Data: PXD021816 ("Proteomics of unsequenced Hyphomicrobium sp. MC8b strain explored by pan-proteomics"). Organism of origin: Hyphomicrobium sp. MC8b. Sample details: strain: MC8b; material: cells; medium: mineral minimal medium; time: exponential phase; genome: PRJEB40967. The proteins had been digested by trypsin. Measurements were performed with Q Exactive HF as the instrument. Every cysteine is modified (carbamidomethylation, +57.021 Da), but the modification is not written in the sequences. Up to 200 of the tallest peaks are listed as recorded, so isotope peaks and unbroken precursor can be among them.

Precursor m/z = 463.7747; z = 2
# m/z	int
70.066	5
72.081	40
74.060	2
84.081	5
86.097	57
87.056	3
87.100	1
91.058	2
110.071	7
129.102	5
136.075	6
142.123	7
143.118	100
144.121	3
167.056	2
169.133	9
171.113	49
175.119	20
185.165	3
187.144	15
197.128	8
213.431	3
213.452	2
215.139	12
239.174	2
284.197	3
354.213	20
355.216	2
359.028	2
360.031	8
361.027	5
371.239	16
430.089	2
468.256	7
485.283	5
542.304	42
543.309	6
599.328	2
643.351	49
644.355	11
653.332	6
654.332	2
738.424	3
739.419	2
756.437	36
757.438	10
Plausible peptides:
1. AVLTGNPVR (99%)
PTMs: none
Formula: C40H71N13O12
Share of listed intensity explained: 88%
Bonds covered: 6 of 8
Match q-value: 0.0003
Residues the ladder does not order: A1-V2, P7-V8
Labelled peaks: 143.118 [a(2)], 86.097 [immonium L/I], 643.351 [y(6)], 171.113 [b(2)], 542.304 [y(5)], 72.081 [immonium V], 756.437 [y(7)], 354.213 [y(3)-NH3], 175.119 [y(1)], 371.239 [y(3)], 187.144 [internal LT-CO], 215.139 [internal LT], 644.355 [y(6) M+1], 757.438 [y(7) M+1], 169.133 [internal PV-CO], 197.128 [internal PV], 468.256 [y(4)-NH3], 543.309 [y(5) M+1], 70.066 [immonium P], 485.283 [y(4)], 738.424 [y(7)-H2O], 284.197 [b(3)], 144.121 [a(2) M+1], 87.056 [immonium N], 74.060 [immonium T], 355.216 [y(3)-NH3 M+1], 87.100 [immonium L/I M+1]